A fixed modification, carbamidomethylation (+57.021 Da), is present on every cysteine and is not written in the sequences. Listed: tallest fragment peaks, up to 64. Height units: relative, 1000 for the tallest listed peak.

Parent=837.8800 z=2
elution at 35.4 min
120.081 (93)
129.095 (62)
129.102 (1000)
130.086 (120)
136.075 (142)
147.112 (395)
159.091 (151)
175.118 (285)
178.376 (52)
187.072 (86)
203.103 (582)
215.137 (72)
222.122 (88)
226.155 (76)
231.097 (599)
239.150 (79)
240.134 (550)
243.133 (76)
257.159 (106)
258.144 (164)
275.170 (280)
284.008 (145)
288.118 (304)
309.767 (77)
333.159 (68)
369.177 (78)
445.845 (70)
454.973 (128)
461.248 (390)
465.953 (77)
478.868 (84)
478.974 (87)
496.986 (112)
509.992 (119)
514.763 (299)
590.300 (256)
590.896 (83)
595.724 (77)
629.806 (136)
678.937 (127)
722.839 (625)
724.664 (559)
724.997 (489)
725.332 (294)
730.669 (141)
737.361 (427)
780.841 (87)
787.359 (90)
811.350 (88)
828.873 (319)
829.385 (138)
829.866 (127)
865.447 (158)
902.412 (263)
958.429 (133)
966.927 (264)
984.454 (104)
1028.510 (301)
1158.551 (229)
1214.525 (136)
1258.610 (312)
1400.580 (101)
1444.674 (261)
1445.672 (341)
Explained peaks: {"147.112": "y1", "275.170": "y2", "461.248": "y3", "590.300": "y4", "737.361": "y5", "865.447": "y6", "1028.510": "y7", "514.763": "y7²⁺", "1258.610": "y9", "629.806": "y9²⁺", "1444.674": "y11", "722.839": "y11²⁺", "787.359": "y12²⁺", "231.097": "b2", "288.118": "b3", "1214.525": "b10", "1400.580": "b11", "129.102": "y1-H2O", "130.086": "y1-NH3", "257.159": "y2-H2O", "258.144": "y2-NH3", "203.103": "a2", "828.873": "prec-H2O²⁺", "187.072": "int(EG)", "120.081": "Imm-F", "136.075": "Imm-Y", "159.091": "Imm-W", "1445.672": "y11 iso1"}
Leading candidate: TEGETEYKFEWQK
Probability correct: 90%
PTMs: none
Monoisotopic mass: 1673.7573 Da
Share of listed intensity explained: 59%
Bond coverage: 11 of 12
Source protein: Corepressor interacting with RBPJ 1 (CIR1, Q86X95)
Species: Homo sapiens
Measured neutral mass: 1673.745 Da
Stretches of unproven order: T5-E6

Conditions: The sample analysed here came from Homo sapiens. Fragmentation was done with HCD.